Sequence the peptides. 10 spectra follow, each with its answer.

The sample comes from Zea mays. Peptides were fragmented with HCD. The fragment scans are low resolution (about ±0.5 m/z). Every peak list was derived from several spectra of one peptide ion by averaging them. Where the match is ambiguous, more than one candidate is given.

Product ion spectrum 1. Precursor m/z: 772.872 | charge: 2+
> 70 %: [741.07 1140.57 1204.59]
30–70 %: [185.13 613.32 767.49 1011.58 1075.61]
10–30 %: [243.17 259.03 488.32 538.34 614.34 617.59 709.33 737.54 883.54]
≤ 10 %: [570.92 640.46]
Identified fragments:
b2	185.13
y9++	538.34
y5	613.32
y5 isotope	614.34
y13++	737.54
y9	1075.61
y10	1204.59
Candidate: ALGVEEDM(+15.99)AHTSIR
Match probability: 90%
Bond coverage: 5 of 13

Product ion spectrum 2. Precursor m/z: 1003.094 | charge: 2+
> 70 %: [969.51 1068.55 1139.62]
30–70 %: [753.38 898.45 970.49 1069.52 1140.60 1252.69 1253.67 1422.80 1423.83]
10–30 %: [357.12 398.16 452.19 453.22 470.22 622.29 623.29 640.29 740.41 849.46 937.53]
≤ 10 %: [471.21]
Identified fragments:
b4-H2O	452.19
b4-NH3	453.22
b4	470.22
b4 isotope	471.21
b6-H2O	622.29
b6-NH3	623.29
b6	640.29
y7	740.41
b7	753.38
b8-NH3	849.46
y9	898.45
b9	937.53
y10	969.51
y10 isotope	970.49
y11	1068.55
y11 isotope	1069.52
y12	1139.62
y12 isotope	1140.60
y13	1252.69
y13 isotope	1253.67
y15	1422.80
y15 isotope	1423.83
Candidate: EIINLGLLAVATGANPVALR
Match probability: 90%
Bond coverage: 9 of 19

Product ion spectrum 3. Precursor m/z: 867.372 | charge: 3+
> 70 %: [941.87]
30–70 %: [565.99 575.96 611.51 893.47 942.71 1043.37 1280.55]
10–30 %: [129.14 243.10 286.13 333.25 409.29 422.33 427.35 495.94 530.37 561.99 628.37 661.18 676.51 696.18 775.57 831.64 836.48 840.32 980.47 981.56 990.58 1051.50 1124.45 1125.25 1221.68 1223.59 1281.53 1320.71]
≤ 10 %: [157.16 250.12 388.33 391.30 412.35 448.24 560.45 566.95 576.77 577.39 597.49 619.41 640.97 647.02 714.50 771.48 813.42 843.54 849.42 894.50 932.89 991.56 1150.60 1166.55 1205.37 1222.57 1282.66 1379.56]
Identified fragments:
y3	333.25
b4-H2O	391.30
b4	409.29
b8++	422.33
y4	448.24
b9++	495.94
b10++	575.96
b6	577.39
b11++	611.51
y7	619.41
y15++	640.97
b12++	661.18
y8	676.51
b7	714.50
b15++	775.57
y9	836.48
b8	843.54
y10	893.47
y10 isotope	894.50
y11	980.47
y11 isotope	981.56
b9	990.58
y12	1051.50
b10	1150.60
y13	1166.55
b11	1221.68
b11 isotope	1222.57
y14	1223.59
y15	1280.55
y15 isotope	1281.53
b12	1320.71
y16	1379.56
Candidate: ALSHPAHEFC(+57.02)AVGGDASGC(+57.02)GGGGDGTR
Match probability: 99%
Bond coverage: 18 of 26

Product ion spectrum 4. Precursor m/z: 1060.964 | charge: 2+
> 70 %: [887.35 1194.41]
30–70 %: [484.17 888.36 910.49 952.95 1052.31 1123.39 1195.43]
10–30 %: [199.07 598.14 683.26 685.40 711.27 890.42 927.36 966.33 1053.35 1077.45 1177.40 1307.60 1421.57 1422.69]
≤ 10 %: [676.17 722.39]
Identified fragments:
b2-H2O	199.07
y12++	598.14
b6-NH3	683.26
y14++	711.27
b8	927.36
y18++	952.95
y11	1123.39
y12-NH3	1177.40
y12	1194.41
y12 isotope	1195.43
y13	1307.60
y14	1421.57
y14 isotope	1422.69
Candidate: DTPEEQNIAASDENSANTSK
Match probability: 90%
Bond coverage: 5 of 19

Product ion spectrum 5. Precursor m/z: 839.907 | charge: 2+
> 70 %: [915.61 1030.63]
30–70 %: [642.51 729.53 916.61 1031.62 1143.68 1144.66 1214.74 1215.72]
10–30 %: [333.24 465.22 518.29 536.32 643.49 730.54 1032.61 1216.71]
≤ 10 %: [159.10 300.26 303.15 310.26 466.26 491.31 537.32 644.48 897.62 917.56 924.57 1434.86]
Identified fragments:
immonium W	159.10
y3	333.24
b4	465.22
b4 isotope	466.26
b5-H2O	518.29
b5	536.32
b5 isotope	537.32
y6	642.51
y6 isotope	643.49
y7	729.53
y7 isotope	730.54
y8-H2O	897.62
y8	915.61
y8 isotope	916.61
y9	1030.63
y9 isotope	1031.62
y10	1143.68
y10 isotope	1144.66
y11	1214.74
y11 isotope	1215.72
y13	1434.86
Candidate: DEGYAIDWSPLVTGR
Match probability: 99%
Bond coverage: 8 of 14

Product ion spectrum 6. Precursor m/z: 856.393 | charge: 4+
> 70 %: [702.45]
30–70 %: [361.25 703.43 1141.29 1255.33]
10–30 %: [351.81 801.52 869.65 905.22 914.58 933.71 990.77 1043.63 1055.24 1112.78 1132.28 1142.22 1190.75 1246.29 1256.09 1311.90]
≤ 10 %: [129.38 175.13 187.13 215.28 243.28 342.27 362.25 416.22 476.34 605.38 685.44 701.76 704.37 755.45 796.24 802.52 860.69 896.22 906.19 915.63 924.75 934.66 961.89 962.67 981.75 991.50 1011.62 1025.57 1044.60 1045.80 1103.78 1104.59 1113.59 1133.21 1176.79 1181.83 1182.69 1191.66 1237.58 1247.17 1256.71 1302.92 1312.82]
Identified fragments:
y1	175.13
y5++	351.81
y2	361.25
y3	476.34
y4	605.38
y5-NH3	685.44
y5	702.45
y5 isotope	703.43
y6	801.52
y6 isotope	802.52
b14++	869.65
b15-H2O++	896.22
b15++	905.22
y7	914.58
y7 isotope	915.63
b16++	933.71
b18++	990.77
b8	1011.62
y8-H2O	1025.57
y8	1043.63
y8 isotope	1044.60
b19++	1055.24
b20++	1112.78
b21-H2O++	1132.28
b21++	1141.29
b22++	1190.75
b10	1237.58
b23-H2O++	1246.29
b23++	1255.33
b24++	1311.90
Candidate: EFLAEQHRPEEQNEAGGGEDGVELVPEDWR
Match probability: 99%
Bond coverage: 17 of 29

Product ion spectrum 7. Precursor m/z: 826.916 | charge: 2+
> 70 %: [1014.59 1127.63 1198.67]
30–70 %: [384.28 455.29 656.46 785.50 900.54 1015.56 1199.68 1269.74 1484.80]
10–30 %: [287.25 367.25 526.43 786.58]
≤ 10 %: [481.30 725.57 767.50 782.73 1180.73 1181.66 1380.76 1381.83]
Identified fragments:
b4-NH3	367.25
b4	384.28
b5	455.29
b6	526.43
y6	656.46
a8	725.57
y7-H2O	767.50
y15-H2O++	782.73
y7	785.50
y7 isotope	786.58
y8	900.54
y9	1014.59
y9 isotope	1015.56
y10	1127.63
y11-H2O	1180.73
y11-NH3	1181.66
y11	1198.67
y11 isotope	1199.68
y12	1269.74
y13-NH3	1380.76
y14	1484.80
Candidate: APSQAALNDEGVDLPR
Match probability: 99%
Bond coverage: 8 of 15

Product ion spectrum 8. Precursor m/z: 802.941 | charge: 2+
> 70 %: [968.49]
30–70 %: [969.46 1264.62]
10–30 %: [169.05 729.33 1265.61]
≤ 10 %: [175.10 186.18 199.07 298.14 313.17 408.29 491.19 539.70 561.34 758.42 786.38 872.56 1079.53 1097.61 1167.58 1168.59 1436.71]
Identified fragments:
b2	169.05
y1	175.10
a4	313.17
b6-H2O	491.19
y11-H2O++	539.70
y5	561.34
y7	729.33
y16-H2O++	758.42
y10	968.49
y10 isotope	969.46
y11-NH3	1079.53
y12	1167.58
y12 isotope	1168.59
y13	1264.62
y13 isotope	1265.61
y15	1436.71
Candidate: APATPAQPAAPATSVVR
Match probability: 90%
Bond coverage: 7 of 16

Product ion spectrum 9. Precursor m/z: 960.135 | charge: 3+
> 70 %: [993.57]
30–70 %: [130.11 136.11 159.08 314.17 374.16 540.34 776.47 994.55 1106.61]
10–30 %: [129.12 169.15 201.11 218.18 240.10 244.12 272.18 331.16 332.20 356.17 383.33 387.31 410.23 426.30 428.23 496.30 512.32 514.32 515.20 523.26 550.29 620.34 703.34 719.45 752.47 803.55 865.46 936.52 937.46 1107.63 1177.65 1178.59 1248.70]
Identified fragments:
y1-H2O	129.12
y1-NH3	130.11
immonium W	159.08
b2-NH3	169.15
y2-NH3	201.11
y2	218.18
b3	314.17
y3	331.16
b4-NH3	410.23
a5	512.32
b5-NH3	523.26
b5	540.34
y7	719.45
b7-NH3	752.47
y8	776.47
b8-NH3	865.46
y9	936.52
y10	993.57
y10 isotope	994.55
y11	1106.61
y11 isotope	1107.63
y12	1177.65
y12 isotope	1178.59
y13	1248.70
Candidate: ANQLIQTLESC(+57.02)GWEAAIGC(+57.02)GGISMLAK
Match probability: 90%
Bond coverage: 11 of 26 | Source protein: Methionine S-methyltransferase (MMT1, Q8W519)

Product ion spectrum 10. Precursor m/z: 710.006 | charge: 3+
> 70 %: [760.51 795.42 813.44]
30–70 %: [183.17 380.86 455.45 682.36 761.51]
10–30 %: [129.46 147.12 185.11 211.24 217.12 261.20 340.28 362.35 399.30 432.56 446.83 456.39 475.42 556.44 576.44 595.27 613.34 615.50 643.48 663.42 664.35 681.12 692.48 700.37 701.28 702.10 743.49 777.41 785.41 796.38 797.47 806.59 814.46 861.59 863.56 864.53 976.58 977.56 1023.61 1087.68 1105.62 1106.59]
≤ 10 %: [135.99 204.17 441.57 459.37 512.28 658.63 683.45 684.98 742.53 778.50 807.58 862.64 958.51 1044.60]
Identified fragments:
y1	147.12
y2	261.20
y3	362.35
y7++	380.86
y4	475.42
b5	512.28
y5	576.44
b6-H2O	595.27
b6	613.34
y12++	658.63
y6	663.42
b7-H2O	682.36
b7-H2O isotope	683.45
b13++	684.98
b7	700.37
y7-H2O	742.53
y7-NH3	743.49
y7	760.51
y7 isotope	761.51
a8	785.41
b8-H2O	795.42
b8-H2O isotope	796.38
b8	813.44
b8 isotope	814.46
y8	861.59
y8 isotope	862.64
y9	976.58
y9 isotope	977.56
b10	1023.61
y10	1105.62
y10 isotope	1106.59
Candidate: DDGSHTSIPLEDTPSTLTNK
Match probability: 99%
Bond coverage: 14 of 19